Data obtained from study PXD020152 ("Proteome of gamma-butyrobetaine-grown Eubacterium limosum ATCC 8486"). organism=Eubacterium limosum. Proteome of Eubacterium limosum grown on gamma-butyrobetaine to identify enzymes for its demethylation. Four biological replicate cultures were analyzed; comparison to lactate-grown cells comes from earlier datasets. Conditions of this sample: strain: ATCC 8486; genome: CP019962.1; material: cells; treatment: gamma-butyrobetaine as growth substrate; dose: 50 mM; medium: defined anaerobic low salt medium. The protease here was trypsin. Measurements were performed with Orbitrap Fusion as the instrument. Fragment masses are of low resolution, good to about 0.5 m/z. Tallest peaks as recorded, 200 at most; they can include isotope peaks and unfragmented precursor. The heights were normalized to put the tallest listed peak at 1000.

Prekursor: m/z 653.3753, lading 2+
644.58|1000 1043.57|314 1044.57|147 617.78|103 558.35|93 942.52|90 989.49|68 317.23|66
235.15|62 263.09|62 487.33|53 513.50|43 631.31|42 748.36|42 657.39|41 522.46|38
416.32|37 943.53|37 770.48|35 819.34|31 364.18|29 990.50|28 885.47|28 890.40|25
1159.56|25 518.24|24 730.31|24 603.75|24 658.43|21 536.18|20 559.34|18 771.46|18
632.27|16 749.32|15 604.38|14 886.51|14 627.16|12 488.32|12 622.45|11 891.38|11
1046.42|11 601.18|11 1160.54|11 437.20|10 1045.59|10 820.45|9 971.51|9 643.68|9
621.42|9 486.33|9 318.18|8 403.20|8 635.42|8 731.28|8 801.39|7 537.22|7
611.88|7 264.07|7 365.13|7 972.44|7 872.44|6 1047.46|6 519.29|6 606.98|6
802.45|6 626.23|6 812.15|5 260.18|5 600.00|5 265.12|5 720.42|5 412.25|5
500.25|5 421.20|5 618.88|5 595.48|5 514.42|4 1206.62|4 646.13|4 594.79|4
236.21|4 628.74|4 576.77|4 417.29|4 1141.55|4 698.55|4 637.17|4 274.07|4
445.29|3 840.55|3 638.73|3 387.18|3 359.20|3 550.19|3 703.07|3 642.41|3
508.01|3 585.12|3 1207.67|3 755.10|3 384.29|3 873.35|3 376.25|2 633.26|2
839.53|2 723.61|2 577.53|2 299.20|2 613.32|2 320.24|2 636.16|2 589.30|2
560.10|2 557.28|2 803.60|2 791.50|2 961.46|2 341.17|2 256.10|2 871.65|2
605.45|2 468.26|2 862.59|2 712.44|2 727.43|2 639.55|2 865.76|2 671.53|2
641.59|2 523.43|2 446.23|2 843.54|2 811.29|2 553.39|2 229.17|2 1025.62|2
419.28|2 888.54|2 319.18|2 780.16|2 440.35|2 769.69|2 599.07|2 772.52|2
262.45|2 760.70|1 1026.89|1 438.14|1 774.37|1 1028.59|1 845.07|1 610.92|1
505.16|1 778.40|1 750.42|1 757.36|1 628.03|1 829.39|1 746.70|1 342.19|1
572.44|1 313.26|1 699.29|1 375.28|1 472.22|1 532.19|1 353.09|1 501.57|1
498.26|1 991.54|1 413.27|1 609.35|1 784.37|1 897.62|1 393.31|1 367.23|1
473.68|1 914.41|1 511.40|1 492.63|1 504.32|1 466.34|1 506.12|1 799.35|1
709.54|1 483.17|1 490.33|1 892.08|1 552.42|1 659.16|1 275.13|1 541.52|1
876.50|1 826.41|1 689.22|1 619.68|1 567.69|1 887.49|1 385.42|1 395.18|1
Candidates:
1. VYTGDIVAAVGLK [0.99]
Modifications: none
Calculated monoisotopic mass: 1304.7340 Da
Intensity explained: 81%
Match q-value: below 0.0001
Neutral mass: 1304.736 Da
Annotation:
a2	235.15
b2	263.09
y3	317.23
b3	364.18
b3+i	365.13
y4	416.32
y4+i	417.29
y5	487.33
y5+i	488.32
b5-H2O	518.24
b5-H2O+i	519.29
y11(2+)	522.46
b5	536.18
b5+i	537.22
y6	558.35
y6+i	559.34
y12(2+)	603.75
b6-H2O	631.31
b6-H2O+i	632.27
parent-H2O(2+)	644.58
y7	657.39
y7+i	658.43
b7-H2O	730.31
b7-H2O+i	731.28
b7	748.36
b7+i	749.32
y8	770.48
y8+i	771.46
b8	819.34
b8+i	820.45
y9	885.47
y9+i	886.51
b9	890.40
b9+i	891.38
y10	942.52
y10+i	943.53
b10	989.49
b10+i	990.50
y11	1043.57
y11+i	1044.57
b12	1159.56
b12+i	1160.54